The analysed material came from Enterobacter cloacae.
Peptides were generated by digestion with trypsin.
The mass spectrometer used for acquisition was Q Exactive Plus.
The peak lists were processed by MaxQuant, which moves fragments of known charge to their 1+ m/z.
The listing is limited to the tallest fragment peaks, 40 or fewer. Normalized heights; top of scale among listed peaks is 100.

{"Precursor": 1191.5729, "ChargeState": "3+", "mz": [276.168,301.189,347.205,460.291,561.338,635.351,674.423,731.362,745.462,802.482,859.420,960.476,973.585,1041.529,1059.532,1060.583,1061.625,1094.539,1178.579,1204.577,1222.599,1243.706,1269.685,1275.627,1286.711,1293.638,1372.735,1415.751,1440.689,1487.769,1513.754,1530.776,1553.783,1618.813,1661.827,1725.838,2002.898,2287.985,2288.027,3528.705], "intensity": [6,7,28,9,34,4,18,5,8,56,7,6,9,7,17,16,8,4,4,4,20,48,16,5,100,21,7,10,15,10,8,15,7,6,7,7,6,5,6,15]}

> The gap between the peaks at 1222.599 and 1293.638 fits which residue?
Delta = 71.039; match: alanine (A) (residue mass 71.037).

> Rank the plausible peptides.
1. GLKDTSEQTVYAFLGDGEMDEPESK[Carbamyl]GAITIATR, 90%

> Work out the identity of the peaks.
y(2): 276.168
y(3): 347.205
y(4): 460.291
y(5): 561.338
y(12)-NH3 2+: 635.351
y(6): 674.423
b(7): 731.362
y(7): 745.462
y(8): 802.482
b(8): 859.420
b(9): 960.476
y(9): 973.585
b(10)-H2O: 1041.529
b(10): 1059.532
b(11)-H2O: 1204.577
b(11): 1222.599
y(12)-NH3: 1269.685
b(12)-H2O: 1275.627
y(12): 1286.711
b(12): 1293.638
y(13): 1415.751
y(14)-NH3: 1513.754
y(14): 1530.776
b(14): 1553.783
y(15): 1661.827
b(16): 1725.838
y(19)-NH3: 2002.898

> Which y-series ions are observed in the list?
y2, y3, y4, y5, y6, y7, y8, y9, y12, y13, y14 and y15.

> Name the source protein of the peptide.
Pyruvate dehydrogenase E1 component (aceE, A0A330GE00), residues 216 to 248 (other genes whose proteins hold it: 1).

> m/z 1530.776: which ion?
m/z 1530.776 is y(14): the last 14 residues (DEPESKGAITIATR), charge 1+.